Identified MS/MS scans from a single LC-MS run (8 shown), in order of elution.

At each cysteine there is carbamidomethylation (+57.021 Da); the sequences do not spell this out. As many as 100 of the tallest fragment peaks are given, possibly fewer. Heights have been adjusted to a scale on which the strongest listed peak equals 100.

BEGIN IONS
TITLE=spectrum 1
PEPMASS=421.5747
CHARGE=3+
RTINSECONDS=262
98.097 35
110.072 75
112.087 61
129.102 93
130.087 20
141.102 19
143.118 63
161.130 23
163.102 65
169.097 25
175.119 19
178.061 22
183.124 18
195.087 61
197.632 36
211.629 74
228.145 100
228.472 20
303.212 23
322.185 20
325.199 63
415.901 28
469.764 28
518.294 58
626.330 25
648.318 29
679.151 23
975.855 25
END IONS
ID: RAPPPTGGTRPR
Confidence in the match: highly likely, 90%
Competing matches: none in contention
Identified fragments:
* 112.09 = imm R-NH3
* 141.10 = AP-CO internal
* 163.10 = b3²⁺
* 169.10 = AP internal
* 175.12 = y1
* 211.63 = b4²⁺
* 228.15 = b2
* 322.19 = y6²⁺
* 325.20 = b3
* 415.90 = precursor-NH3³⁺
* 469.76 = y9²⁺
* 518.29 = y10²⁺
* 626.33 = y6-NH3

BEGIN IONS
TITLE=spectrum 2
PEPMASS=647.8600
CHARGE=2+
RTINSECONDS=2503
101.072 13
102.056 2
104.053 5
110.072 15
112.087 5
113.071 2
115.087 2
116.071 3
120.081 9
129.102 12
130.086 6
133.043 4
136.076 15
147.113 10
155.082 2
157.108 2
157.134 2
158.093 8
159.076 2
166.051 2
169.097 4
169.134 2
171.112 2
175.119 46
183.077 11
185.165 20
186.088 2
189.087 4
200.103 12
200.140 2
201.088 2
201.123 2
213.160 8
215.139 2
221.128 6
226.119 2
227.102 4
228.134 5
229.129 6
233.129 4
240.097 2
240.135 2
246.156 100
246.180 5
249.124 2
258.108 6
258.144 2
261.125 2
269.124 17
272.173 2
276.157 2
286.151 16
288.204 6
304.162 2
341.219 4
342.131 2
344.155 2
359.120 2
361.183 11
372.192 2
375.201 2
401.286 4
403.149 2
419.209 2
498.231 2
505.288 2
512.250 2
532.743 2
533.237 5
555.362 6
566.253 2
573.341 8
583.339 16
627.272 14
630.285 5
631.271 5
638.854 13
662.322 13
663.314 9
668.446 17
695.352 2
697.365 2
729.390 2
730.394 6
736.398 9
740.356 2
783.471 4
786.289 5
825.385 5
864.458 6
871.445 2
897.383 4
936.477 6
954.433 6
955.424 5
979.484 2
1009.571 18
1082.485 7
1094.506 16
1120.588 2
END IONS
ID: ERPEDIPVLAR
Confidence in the match: almost certain, 99%
Competing matches: none in contention
Identified fragments:
* 102.06 = a1
* 112.09 = imm R-NH3
* 157.11 = y1-H2O
* 158.09 = y1-NH3
* 175.12 = y1
* 185.17 = VL-CO internal
* 213.16 = VL internal
* 227.10 = PE internal
* 229.13 = y2-NH3
* 246.16 = y2
* 269.12 = b2-NH3
* 286.15 = b2
* 342.13 = PED internal
* 419.21 = b7²⁺
* 498.23 = RPED internal
* 505.29 = y9²⁺
* 512.25 = b4
* 555.36 = y5
* 583.34 = y10²⁺
* 627.27 = b5
* 638.85 = precursor-H2O²⁺
* 668.45 = y6
* 740.36 = b6
* 783.47 = y7
* 936.48 = b8
* 1009.57 = y9
Further peaks fit a co-eluting peptide: AQDDQYGDILR (2+), giving b2 200.10, y2 288.20, y3 401.29, y6 736.40, y7 864.46, y8 979.48, y9 1094.51

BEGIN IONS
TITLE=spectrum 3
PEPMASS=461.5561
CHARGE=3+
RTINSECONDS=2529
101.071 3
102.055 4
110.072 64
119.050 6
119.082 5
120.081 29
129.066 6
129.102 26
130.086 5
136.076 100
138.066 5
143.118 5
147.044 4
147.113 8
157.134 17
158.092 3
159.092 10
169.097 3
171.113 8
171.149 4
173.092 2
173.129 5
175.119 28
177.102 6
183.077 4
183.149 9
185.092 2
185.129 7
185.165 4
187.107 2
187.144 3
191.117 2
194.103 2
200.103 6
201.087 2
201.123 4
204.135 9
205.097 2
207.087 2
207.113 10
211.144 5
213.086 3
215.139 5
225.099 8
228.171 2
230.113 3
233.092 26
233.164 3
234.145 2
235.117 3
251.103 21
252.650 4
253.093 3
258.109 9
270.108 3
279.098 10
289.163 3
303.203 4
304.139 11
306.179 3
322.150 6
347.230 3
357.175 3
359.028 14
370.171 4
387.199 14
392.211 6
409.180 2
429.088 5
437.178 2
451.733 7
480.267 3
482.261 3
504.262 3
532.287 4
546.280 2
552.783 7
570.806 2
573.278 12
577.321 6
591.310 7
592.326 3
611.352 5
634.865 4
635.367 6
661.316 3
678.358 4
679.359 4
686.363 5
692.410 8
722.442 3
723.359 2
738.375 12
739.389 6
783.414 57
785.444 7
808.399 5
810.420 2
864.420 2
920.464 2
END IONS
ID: YDPSHPIWPDR
Confidence in the match: almost certain, 99%
Competing matches: none in contention
Identified fragments:
* 110.07 = imm H
* 136.08 = imm Y
* 158.09 = y1-NH3
* 159.09 = imm W
* 175.12 = y1
* 183.15 = PI-CO internal
* 185.09 = PS internal
* 194.10 = y3²⁺
* 207.09 = SH-H2O internal
* 211.14 = PI internal
* 213.09 = DP internal
* 225.10 = SH internal
* 235.12 = HP internal
* 251.10 = a2
* 279.10 = b2
* 304.14 = PSH-H2O internal
* 322.15 = PSH internal
* 370.17 = y3-NH3
* 387.20 = y3
* 392.21 = y6²⁺
* 437.18 = DPSH internal
* 451.73 = y7-H2O²⁺
* 532.29 = PSHPI internal
* 552.78 = y9²⁺
* 573.28 = y4
* 686.36 = y5
* 783.41 = y6

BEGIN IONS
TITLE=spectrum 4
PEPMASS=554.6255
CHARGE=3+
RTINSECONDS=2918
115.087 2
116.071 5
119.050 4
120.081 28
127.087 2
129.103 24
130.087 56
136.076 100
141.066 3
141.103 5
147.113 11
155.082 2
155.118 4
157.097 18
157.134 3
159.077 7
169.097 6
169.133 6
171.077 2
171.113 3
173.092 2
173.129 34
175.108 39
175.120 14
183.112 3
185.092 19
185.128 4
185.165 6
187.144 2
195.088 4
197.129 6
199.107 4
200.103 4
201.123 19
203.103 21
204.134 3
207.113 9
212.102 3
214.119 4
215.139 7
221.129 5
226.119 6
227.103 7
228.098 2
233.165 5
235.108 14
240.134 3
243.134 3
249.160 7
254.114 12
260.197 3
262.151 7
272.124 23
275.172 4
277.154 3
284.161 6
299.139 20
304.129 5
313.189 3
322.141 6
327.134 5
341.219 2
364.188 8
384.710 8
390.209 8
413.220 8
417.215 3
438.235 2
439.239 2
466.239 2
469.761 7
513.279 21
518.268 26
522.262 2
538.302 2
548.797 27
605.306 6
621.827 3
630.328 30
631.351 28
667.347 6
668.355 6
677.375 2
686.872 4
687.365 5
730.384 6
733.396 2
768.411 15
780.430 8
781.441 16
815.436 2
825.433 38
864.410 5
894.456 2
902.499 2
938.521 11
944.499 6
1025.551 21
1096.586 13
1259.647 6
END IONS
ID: TTSLYASLGHIQQSR
Confidence in the match: almost certain, 99%
Competing matches: none in contention
Identified fragments:
* 136.08 = imm Y
* 141.07 = AS-H2O internal
* 159.08 = AS internal
* 171.11 = LG internal
* 173.13 = SL-CO internal
* 175.11 = a2
* 175.12 = y1
* 183.11 = SL-H2O internal
* 185.09 = b2-H2O
* 195.09 = GH internal
* 201.12 = SL internal
* 203.10 = b2
* 207.11 = YA-CO internal
* 235.11 = YA internal
* 249.16 = LY-CO internal
* 262.15 = y2
* 272.12 = b3-H2O
* 277.15 = LY internal
* 304.13 = YAS-H2O internal
* 322.14 = YAS internal
* 364.19 = SLY internal
* 384.71 = y6²⁺
* 390.21 = y3
* 413.22 = y7²⁺
* 469.76 = y8²⁺
* 513.28 = y9²⁺
* 518.27 = y4
* 548.80 = y10²⁺
* 630.33 = y11²⁺
* 631.35 = y5
* 686.87 = y12²⁺
* 730.38 = y13²⁺
* 768.41 = y6
* 825.43 = y7
* 894.46 = b9
* 938.52 = y8
* 1025.55 = y9
* 1096.59 = y10
* 1259.65 = y11

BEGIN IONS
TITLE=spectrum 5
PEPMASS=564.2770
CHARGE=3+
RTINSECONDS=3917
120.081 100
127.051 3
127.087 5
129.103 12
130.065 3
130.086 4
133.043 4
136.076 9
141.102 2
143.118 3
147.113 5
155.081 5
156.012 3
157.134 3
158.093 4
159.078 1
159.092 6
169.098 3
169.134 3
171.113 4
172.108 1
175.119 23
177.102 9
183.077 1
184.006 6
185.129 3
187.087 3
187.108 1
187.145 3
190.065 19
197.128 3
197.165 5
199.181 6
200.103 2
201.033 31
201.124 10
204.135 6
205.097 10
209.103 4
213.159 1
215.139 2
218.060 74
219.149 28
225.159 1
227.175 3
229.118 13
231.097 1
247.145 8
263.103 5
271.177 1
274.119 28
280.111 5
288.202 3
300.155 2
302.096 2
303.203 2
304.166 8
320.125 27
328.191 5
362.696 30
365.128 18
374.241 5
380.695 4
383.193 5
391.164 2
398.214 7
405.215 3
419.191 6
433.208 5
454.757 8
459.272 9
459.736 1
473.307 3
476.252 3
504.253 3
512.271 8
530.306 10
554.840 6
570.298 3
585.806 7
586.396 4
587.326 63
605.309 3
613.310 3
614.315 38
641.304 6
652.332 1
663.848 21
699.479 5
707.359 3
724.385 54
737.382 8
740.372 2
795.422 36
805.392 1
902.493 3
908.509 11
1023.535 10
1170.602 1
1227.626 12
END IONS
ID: GCFVGFDLAHGAGNLR
Confidence in the match: almost certain, 99%
Competing matches: none in contention
Identified fragments:
* 120.08 = imm F
* 133.04 = imm C(cam)
* 157.13 = LA-CO internal
* 158.09 = y1-NH3
* 175.12 = y1
* 177.10 = GF-CO internal
* 185.13 = LA internal
* 190.07 = a2
* 201.12 = DL-CO internal
* 205.10 = GF internal
* 209.10 = AH internal
* 218.06 = b2
* 219.15 = FV-CO internal
* 229.12 = DL internal
* 247.15 = FV internal
* 263.10 = FD internal
* 271.18 = y2-NH3
* 288.20 = y2
* 300.16 = DLA internal
* 304.17 = FVG internal
* 320.13 = GFD internal
* 362.70 = y7²⁺
* 365.13 = b3
* 398.21 = y8²⁺
* 419.19 = VGFD internal
* 433.21 = GFDL internal
* 454.76 = y9²⁺
* 459.27 = y4
* 512.27 = y10²⁺
* 530.31 = y5
* 570.30 = y6-NH3
* 585.81 = y11²⁺
* 587.33 = y6
* 605.31 = y12-H2O²⁺
* 614.32 = y12²⁺
* 663.85 = y13²⁺
* 707.36 = y7-NH3
* 724.39 = y7
* 737.38 = y14²⁺
* 795.42 = y8
* 908.51 = y9
* 1023.54 = y10
* 1170.60 = y11
* 1227.63 = y12

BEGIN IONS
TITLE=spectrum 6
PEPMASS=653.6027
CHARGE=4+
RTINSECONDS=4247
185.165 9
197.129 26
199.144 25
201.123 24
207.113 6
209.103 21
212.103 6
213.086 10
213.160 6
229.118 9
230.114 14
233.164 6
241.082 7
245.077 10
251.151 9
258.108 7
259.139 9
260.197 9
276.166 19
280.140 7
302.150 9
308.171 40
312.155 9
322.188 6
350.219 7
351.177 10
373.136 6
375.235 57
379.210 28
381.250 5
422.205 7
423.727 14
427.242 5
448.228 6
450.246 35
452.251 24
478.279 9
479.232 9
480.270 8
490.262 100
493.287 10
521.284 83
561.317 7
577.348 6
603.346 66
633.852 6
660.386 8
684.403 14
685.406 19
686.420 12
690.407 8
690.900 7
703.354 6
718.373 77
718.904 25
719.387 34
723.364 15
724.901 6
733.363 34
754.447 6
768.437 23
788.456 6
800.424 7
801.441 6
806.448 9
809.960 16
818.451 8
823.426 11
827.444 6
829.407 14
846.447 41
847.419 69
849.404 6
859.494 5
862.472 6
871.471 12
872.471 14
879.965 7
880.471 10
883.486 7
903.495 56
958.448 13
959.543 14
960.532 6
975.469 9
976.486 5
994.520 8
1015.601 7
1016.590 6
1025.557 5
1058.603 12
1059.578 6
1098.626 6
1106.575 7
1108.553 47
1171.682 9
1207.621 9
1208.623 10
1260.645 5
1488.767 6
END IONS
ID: VAHAAAPDLLVLHAGVTQEDLDVTR
Confidence in the match: almost certain, 99%
Competing matches: none in contention
Identified fragments:
* 185.17 = LV-CO internal
* 201.12 = VT internal
* 209.10 = AH internal
* 212.10 = TQ-H2O internal
* 213.09 = PD internal
* 213.16 = LV internal
* 229.12 = DL internal
* 230.11 = TQ internal
* 245.08 = ED internal
* 251.15 = LH internal
* 258.11 = QE internal
* 259.14 = y2-NH3
* 276.17 = y2
* 280.14 = AHA internal
* 308.17 = b3
* 322.19 = LHA internal
* 350.22 = VLH internal
* 351.18 = y6-NH3²⁺
* 373.14 = QED internal
* 375.24 = y3
* 379.21 = b4
* 423.73 = b9²⁺
* 450.25 = b5
* 479.23 = y8-H2O²⁺
* 480.27 = b10²⁺
* 490.26 = y4
* 493.29 = a6
* 521.28 = b6
* 603.35 = y5
* 718.37 = y6
* 718.90 = b15²⁺
* 733.36 = b8
* 768.44 = b16²⁺
* 809.96 = b17-H2O²⁺
* 818.45 = a9
* 829.41 = y7-H2O
* 846.45 = b9
* 847.42 = y7
* 958.45 = y8-NH3
* 975.47 = y8
* 1058.60 = b11
* 1171.68 = b12

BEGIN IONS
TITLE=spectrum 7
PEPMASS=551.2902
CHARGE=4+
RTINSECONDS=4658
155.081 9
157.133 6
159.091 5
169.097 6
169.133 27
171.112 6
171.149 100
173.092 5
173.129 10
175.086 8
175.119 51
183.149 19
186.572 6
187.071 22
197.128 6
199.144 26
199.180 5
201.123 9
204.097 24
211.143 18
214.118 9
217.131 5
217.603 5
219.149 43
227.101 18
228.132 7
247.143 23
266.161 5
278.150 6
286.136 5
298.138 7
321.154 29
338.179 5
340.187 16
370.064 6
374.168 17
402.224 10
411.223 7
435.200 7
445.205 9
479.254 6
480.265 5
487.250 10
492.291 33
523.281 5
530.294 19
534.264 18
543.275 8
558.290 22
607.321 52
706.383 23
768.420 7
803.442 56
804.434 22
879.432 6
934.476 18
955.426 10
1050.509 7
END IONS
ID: VVFVTGHDGKIDMPVDAVFR
Confidence in the match: highly likely, 90%
Competing matches: none in contention
Identified fragments:
* 169.13 = PV-CO internal
* 171.11 = AV internal
* 171.15 = a2
* 173.13 = VT-CO internal
* 175.12 = y1
* 187.07 = DA internal
* 197.13 = PV internal
* 199.14 = b2
* 201.12 = VT internal
* 219.15 = VF-CO internal
* 247.14 = VF internal
* 402.22 = y7²⁺
* 492.29 = y4
* 607.32 = y5
* 706.38 = y6
* 803.44 = y7
* 879.43 = y16²⁺
* 934.48 = y8

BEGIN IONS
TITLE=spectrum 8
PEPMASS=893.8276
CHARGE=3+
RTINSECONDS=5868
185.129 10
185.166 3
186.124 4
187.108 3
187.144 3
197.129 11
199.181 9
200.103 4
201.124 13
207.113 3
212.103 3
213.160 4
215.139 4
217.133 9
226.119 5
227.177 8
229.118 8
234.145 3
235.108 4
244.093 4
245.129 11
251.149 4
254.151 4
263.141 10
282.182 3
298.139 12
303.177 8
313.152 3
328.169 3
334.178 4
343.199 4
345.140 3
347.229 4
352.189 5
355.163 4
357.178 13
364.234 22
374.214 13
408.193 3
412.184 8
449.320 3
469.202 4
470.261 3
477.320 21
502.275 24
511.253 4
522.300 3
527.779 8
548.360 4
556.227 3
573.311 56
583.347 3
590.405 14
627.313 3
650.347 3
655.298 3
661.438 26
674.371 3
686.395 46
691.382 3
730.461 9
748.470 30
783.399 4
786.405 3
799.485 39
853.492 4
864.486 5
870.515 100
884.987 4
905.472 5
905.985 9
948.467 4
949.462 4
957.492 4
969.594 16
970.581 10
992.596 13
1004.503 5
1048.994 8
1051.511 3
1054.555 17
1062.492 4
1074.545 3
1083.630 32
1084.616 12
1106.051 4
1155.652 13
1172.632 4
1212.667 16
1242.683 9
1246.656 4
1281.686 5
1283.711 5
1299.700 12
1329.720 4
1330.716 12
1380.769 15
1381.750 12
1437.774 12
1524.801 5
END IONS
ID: ILHLLASPFYSGPAENVALLAQAQR
Confidence in the match: almost certain, 99%
Competing matches: none in contention
Identified fragments:
* 185.13 = LA internal
* 199.18 = a2
* 200.10 = AQ internal
* 217.13 = PF-CO internal
* 226.12 = GPA internal
* 227.18 = b2
* 244.09 = EN internal
* 245.13 = PF internal
* 251.15 = LH internal
* 298.14 = PAE internal
* 303.18 = y2
* 313.15 = SGPA internal
* 355.16 = GPAE internal
* 364.23 = b3
* 374.21 = y3
* 408.19 = PFY internal
* 412.18 = PAEN internal
* 449.32 = a4
* 477.32 = b4
* 502.28 = y4
* 511.25 = PAENV internal
* 573.31 = y5
* 590.41 = b5
* 650.35 = b12²⁺
* 661.44 = b6
* 686.40 = y6
* 730.46 = b7-H2O
* 748.47 = b7
* 799.49 = y7
* 853.49 = y8-NH3
* 870.52 = y8
* 905.47 = b17²⁺
* 957.49 = y18-H2O²⁺
* 969.59 = y9
* 992.60 = b9
* 1083.63 = y10
* 1155.65 = b10
* 1212.67 = y11
* 1242.68 = b11
* 1281.69 = b12-H2O
* 1283.71 = y12
* 1299.70 = b12
* 1380.77 = y13
* 1437.77 = y14
* 1524.80 = y15

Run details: Organism(s): Myxococcus xanthus DK 1622. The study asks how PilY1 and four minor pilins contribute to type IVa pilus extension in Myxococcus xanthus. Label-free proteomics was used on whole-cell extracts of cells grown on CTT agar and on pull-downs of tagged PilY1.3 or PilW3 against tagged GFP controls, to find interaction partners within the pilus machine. The sample: strain: DK1622 derivative. The protease used was trypsin. Spectra from Q Exactive.